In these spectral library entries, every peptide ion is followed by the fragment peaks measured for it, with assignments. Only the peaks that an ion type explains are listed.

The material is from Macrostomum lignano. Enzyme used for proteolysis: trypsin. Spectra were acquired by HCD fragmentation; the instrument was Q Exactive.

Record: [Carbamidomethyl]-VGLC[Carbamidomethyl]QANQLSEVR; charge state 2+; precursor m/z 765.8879
101.071, 27 (immonium Q)
129.102, 891 (a1)
133.043, 142 (immonium C(cam))
143.118, 36 (int(GL-CO))
158.092, 15 (y1-NH3)
171.113, 22 (int(GL))
175.119, 175 (y1)
186.124, 151 (a2)
214.118, 999 (b2)
246.127, 20 (int(LC[Carbamidomethyl]-CO))
257.161, 15 (y2-NH3)
274.122, 48 (int(LC[Carbamidomethyl]))
274.187, 192 (y2)
289.096, 126 (int(C[Carbamidomethyl]Q))
299.207, 58 (a3)
327.202, 225 (b3)
331.143, 32 (int(GLC[Carbamidomethyl]))
360.133, 45 (int(C[Carbamidomethyl]QA))
403.229, 56 (y3)
459.239, 28 (a4)
487.232, 68 (b4)
490.262, 171 (y4)
594.279, 24 (y10-NH3²⁺)
602.790, 22 (y10²⁺)
603.345, 116 (y5)
615.292, 36 (b5)
686.328, 40 (b6)
714.377, 19 (y6-NH3)
731.404, 81 (y6)
828.419, 23 (y7-NH3)
845.446, 244 (y7)
899.454, 23 (y8-NH3)
916.483, 294 (y8)
928.430, 20 (b8)
1027.517, 78 (y9-NH3)
1044.542, 249 (y9)
1187.545, 50 (y10-NH3)
1204.573, 345 (y10)
1317.656, 85 (y11)
1357.652, 25 (y12-NH3)
1374.678, 211 (y12)
Probability: 0.90